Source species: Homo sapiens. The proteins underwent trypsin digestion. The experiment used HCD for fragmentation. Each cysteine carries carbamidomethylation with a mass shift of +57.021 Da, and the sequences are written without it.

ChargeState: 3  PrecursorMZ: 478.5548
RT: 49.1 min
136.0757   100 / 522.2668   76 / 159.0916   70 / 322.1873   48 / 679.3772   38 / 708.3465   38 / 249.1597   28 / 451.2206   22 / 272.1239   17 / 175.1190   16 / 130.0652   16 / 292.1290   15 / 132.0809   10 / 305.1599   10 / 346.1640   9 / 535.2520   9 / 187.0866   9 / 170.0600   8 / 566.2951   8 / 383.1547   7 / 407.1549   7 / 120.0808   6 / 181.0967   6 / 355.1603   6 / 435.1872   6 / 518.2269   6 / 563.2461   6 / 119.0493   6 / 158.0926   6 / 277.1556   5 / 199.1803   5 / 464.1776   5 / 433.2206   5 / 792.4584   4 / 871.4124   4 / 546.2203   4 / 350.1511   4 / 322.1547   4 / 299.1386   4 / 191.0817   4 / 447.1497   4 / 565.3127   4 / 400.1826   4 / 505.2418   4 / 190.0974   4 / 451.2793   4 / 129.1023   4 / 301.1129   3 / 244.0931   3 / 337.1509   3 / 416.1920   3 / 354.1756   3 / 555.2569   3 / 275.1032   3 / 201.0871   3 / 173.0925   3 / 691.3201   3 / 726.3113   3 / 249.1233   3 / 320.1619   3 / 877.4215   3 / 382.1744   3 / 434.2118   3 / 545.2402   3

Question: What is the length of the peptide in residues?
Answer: The peptide has 11 residues.

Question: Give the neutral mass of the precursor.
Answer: First m/z − 1.00728, then × 3: 1432.643 Da.

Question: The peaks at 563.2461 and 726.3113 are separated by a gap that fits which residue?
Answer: The residue mass of tyrosine (Y) is 163.0633, which matches the gap of 163.0652.

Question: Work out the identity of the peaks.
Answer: y1 (175.1190) | y2 (322.1873) | y4 (522.2668) | y5 (708.3465) | y6 (871.4124) | b2 (292.1290) | b3 (407.1549) | b4 (464.1776) | b5 (563.2461) | b6 (726.3113) | y1-17 (158.0926) | y2-17 (305.1599) | y3-18 (433.2206) | y4-17 (505.2418) | y5-17 (691.3201) | y5-17^2 (346.1640) | b2-17 (275.1032) | b4-17 (447.1497) | b5-18 (545.2402) | b5-17 (546.2203) | a5 (535.2520) | int(AE-28) (173.0925) | int(AE) (201.0871) | int(QD) (244.0931) | int(DGV) (272.1239) | int(QDG) (301.1129) | int(GVY) (320.1619) | int(YW-28) (322.1547) | int(YW) (350.1511) | int(QDGV) (400.1826) | int(DGVY) (435.1872) | imm(F) (120.0808) | imm(Y) (136.0757) | imm(W) (159.0916)

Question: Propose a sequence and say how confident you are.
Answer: YQDGVYWAEFR 0.99

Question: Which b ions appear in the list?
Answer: b2, b3, b4, b5 and b6.

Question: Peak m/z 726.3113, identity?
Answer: That peak, m/z 726.3113, is b6: the first 6 residues (YQDGVY), charge 1+.

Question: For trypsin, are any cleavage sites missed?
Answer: No site was missed.

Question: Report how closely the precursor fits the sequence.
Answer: That is an error of +1.0 ppm, since the calculated m/z is 478.5543.